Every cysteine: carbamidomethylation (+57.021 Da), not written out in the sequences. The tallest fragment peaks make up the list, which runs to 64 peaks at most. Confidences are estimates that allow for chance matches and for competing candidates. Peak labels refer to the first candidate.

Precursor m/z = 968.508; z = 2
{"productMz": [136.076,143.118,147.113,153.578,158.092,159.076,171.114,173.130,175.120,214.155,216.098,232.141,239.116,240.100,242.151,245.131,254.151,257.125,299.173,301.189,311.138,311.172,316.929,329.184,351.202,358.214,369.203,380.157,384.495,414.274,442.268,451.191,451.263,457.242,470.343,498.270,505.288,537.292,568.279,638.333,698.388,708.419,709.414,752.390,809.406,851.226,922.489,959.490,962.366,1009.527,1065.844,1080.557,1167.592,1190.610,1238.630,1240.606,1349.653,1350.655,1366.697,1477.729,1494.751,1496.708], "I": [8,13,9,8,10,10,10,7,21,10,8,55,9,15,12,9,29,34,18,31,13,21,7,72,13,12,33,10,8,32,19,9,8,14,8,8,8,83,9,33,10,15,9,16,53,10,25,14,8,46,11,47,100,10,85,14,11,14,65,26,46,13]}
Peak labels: 175.12 = y1, 232.14 = y2, 369.20 = y3, 537.29 = y5, 638.33 = y6, 752.39 = y7, 809.41 = y8, 922.49 = y9, 1009.53 = y10, 1080.56 = y11, 1167.59 = y12, 1238.63 = y13, 1366.70 = y14, 1494.75 = y15, 329.18 = b4, 442.27 = b5, 698.39 = b7, 158.09 = y1-NH3, 1349.65 = y14-NH3, 1477.73 = y15-NH3, 254.15 = b3-H2O, 311.17 = b4-H2O, 173.13 = a2, 301.19 = a4, 414.27 = a5, 143.12 = GI-CO internal, 159.08 = SA internal, 171.11 = GI internal, 214.16 = IQ-CO internal, 216.10 = NT internal, 242.15 = IQ internal, 257.13 = QQ internal, 299.17 = GIQ internal, 1350.66 = y14-NH3 13C
Peptide: ISAGIQQASASLGNTPAHGR - 99%
Modified residues: none
Molecular formula: C80H134N28O28
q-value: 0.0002
Source protein: Arginine biosynthesis bifunctional protein ArgJ (argJ, Q1PZS8)
Residues the ladder does not order: I1-G4, P16-A17

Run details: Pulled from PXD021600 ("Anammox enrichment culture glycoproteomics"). The study covers Candidatus Kuenenia stuttgartensis and Candidatus Brocadia sapporoensis. Recorded for this sample: material: enrichment culture biomass. The protease here was trypsin. Spectra from Q Exactive, fragmentation method HCD.